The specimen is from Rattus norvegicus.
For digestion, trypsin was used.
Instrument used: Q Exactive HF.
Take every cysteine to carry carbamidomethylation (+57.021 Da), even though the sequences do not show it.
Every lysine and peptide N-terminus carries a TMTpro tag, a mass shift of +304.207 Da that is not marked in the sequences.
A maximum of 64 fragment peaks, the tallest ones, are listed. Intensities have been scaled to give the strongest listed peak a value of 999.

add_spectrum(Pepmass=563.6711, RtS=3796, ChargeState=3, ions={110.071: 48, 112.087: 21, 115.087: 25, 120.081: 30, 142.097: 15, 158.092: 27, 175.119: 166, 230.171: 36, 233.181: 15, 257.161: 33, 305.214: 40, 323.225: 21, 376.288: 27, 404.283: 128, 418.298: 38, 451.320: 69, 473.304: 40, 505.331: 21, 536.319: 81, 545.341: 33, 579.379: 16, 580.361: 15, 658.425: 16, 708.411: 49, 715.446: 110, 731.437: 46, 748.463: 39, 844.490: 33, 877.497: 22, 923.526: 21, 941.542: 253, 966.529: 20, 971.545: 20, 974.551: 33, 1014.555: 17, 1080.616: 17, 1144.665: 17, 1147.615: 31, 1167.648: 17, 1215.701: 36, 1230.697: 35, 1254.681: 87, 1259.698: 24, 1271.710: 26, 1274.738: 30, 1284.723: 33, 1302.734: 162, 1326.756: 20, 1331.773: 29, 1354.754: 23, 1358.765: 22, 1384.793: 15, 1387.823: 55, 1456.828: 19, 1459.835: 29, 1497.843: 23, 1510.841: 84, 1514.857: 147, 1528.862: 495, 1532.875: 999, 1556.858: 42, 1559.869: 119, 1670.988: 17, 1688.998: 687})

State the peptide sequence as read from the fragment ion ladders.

The precursor at m/z 563.6711 with charge 3+ has a neutral mass of 1687.991 Da.

For the y series, read from the C-terminus and start from water plus a proton (19.018):
y1 175.119: +156.101 = R
y 545.341: +370.222 = a gap, left open
y 658.425: +113.084 = L/I
y 715.446: +57.021 = G
y 844.490: +129.044 = E
y 941.542: +97.052 = P
y 1271.710: +330.168 = a gap, left open
Step from the final y ion to the whole peptide (MH+): 417.29 = L/I with the terminal +304.21

b ladder (N-terminus first), start = proton (1.007):
b1 418.298: +417.291 = L/I with the terminal +304.21
b2 505.331: +87.033 = S
b4 748.463: +243.132 = a gap, perhaps R + S
b6 974.551: +226.088 = a gap, perhaps E + P
b8 1144.665: +170.114 = a gap, perhaps A + V, or G + L/I
b9 1215.701: +71.036 = A
b10 1302.734: +87.033 = S
Remaining mass between the last b ion and MH+ - H2O: 368.25 = a gap, left open

The complement of y 175.119 lies 212.15 from b 1302.734: a gap, perhaps L/I + V

Sequence with mass gaps: LS(243.132 Da)PEGLAS(212.15 Da)R. L = Leu or Ile.

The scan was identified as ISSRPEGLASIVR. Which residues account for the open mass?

The gap of 243.132 is SR, calculated 243.133.
The gap of 212.15 is IV, calculated 212.152.
The whole peptide comes to 1687.991 Da, against 1687.991 measured.

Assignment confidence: almost certain, 99%
Ions assigned:
R-NH3 immonium: 112.087
y(1)-NH3: 158.092
y(1): 175.119
y(2)-NH3: 257.161
whole tag: 305.214
b(1): 418.298
b(2): 505.331
y(5): 545.341
y(6): 658.425
b(11)++: 708.411
y(7): 715.446
b(4)-NH3: 731.437
b(4): 748.463
y(8): 844.490
y(9)-H2O: 923.526
y(9): 941.542
b(6): 974.551
b(7)-NH3: 1014.555
y(10)-NH3: 1080.616
b(8): 1144.665
y(11)-NH3: 1167.648
b(9): 1215.701
y(12)-NH3: 1254.681
y(12): 1271.710
a(10): 1274.738
b(10)-H2O: 1284.723
b(10): 1302.734
precursor: 1688.998